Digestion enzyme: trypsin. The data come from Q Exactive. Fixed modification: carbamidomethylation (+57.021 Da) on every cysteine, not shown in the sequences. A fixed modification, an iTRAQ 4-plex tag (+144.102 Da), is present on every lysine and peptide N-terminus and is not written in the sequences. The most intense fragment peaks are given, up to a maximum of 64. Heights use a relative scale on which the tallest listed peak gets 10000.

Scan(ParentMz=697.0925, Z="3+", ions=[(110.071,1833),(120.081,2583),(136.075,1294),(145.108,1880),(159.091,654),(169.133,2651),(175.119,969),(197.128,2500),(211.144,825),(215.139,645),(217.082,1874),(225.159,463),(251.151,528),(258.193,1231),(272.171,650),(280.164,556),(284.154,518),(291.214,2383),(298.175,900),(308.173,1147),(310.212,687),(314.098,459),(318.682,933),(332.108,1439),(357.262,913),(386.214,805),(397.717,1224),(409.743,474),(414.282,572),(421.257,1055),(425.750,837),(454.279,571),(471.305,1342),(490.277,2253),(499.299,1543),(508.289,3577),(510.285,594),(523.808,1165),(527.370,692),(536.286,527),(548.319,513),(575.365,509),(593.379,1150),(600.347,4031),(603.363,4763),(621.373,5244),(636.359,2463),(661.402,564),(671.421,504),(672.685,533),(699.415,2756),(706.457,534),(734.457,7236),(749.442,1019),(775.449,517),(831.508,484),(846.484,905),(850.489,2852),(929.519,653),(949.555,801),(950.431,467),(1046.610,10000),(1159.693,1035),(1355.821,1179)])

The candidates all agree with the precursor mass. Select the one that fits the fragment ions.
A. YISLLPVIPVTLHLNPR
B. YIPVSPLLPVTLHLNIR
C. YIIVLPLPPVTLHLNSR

A
How many b and y ions match? 20 for A, 3 for B and 3 for C.

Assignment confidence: secure, 99%
Fragment assignments: {"175.119": "y_1", "272.171": "y_2", "386.214": "y_3", "499.299": "y_4", "636.359": "y_5", "318.682": "y_5^2+", "749.442": "y_6", "850.489": "y_7", "425.750": "y_7^2+", "949.555": "y_8", "1046.610": "y_9", "523.808": "y_9^2+", "1159.693": "y_10", "1355.821": "y_12", "308.173": "b_1", "421.257": "b_2", "508.289": "b_3", "621.373": "b_4", "734.457": "b_5", "831.508": "b_6", "490.277": "b_3-H2O", "603.363": "b_4-H2O", "593.379": "a_4", "706.457": "a_5", "169.133": "PV-CO internal", "197.128": "PV internal", "211.144": "LP internal", "215.139": "TL internal", "251.151": "LH internal", "280.164": "PVT-H2O internal", "298.175": "PVT internal", "310.212": "LPV internal", "548.319": "PVTLH internal", "661.402": "PVTLHL internal", "110.071": "immonium H", "136.075": "immonium Y", "145.108": "cleaved tag"}